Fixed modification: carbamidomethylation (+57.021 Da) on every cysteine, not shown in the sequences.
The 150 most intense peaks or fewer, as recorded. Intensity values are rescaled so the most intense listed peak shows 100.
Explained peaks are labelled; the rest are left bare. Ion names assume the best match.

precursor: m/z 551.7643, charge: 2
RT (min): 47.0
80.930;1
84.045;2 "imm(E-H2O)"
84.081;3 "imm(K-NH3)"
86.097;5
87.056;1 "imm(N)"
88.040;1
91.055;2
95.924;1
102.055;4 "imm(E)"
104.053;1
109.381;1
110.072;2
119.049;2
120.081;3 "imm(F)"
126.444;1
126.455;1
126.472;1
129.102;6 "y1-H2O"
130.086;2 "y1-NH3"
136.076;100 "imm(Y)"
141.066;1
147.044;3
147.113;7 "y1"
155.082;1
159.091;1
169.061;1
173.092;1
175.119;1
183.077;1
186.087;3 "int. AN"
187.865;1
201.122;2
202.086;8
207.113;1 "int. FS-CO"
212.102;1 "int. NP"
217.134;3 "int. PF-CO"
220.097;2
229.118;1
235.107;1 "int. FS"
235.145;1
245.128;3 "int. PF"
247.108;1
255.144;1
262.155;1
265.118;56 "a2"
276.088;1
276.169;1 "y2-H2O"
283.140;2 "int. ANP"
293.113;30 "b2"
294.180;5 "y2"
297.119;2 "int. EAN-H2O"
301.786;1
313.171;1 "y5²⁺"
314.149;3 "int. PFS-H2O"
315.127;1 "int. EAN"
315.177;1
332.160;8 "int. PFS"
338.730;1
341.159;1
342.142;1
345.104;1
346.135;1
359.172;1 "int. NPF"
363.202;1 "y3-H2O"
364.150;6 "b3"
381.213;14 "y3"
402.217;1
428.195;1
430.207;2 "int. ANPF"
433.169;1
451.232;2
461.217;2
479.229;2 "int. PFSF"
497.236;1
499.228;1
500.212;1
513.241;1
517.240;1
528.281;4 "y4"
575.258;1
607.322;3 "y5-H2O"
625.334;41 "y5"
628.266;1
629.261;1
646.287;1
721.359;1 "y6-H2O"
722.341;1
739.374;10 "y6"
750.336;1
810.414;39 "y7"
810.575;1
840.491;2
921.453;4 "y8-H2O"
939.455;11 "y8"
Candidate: YEANPFSFK (0.99)
Elemental formula: C53H71N11O15
Bond coverage: 8 of 8
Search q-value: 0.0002
Protein: alpha-glucosidase (SMACR_08660, A0A8S8ZKC9)
Species: Sordaria macrospora
Peptide ends: one end was not made by the enzyme

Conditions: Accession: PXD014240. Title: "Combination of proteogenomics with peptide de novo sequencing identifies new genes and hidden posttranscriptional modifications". The sample was taken from Sordaria macrospora. Sample conditions: strain: R19027 (wild type); genotype: wild type; genome: PRJNA391581; material: mycelium; time: 7 days; medium: BMM liquid medium; method: trypsin digestion, pH 8. Digestion was done with trypsin.